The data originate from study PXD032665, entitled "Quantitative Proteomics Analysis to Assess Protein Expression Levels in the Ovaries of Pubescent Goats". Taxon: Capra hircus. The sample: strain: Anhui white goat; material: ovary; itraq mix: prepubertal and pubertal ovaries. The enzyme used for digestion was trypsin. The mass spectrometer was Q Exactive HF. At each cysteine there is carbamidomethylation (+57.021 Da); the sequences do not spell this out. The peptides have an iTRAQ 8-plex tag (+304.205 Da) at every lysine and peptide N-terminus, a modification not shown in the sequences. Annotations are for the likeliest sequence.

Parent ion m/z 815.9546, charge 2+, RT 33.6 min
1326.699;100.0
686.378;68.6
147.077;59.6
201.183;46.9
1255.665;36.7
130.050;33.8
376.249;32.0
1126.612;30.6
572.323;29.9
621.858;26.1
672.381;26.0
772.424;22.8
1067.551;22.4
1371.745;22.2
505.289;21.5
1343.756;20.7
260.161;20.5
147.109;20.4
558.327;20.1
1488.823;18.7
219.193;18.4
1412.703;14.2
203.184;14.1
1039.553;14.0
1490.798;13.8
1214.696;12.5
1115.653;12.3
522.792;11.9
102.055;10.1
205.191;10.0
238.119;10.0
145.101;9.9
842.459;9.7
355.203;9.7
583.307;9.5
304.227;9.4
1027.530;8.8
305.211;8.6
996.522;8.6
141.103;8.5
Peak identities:
  147.08 y1 +Q
  260.16 y2 +L
  842.46 y8
  1126.61 y11 +AGR
  1255.67 y12 +E
  376.25 b1 +A
  505.29 b2 +E
  522.79 b8^2+
  572.32 b9^2+ +V
  621.86 b10^2+ +V
  1371.75 b11 +E
  686.38 b11^2+
  130.05 y1-NH3
  558.33 b3-H2O
  772.42 b5-NH3
  1027.53 b8-NH3
  1343.76 a11
  583.31 internal PGTVVE
  102.06 imm(E)
  305.21 tag ion
Proposed sequence: AEAGRPGTVVELQ, probability 0.99
Mods: only the fixed ones | Elemental formula: C63[13C]7H119N20[15N]O23 | Monoisotopic mass: 1629.8993 Da | Error: -2.8 ppm | Share of listed intensity explained: 56% | Protein match: Synaptopodin-2 (SYNPO2, A0A452FLZ7) | Position in protein: 184-196 | Peptide ends: one end was not made by the enzyme | Order taken from the database: A3-R5, P6-T8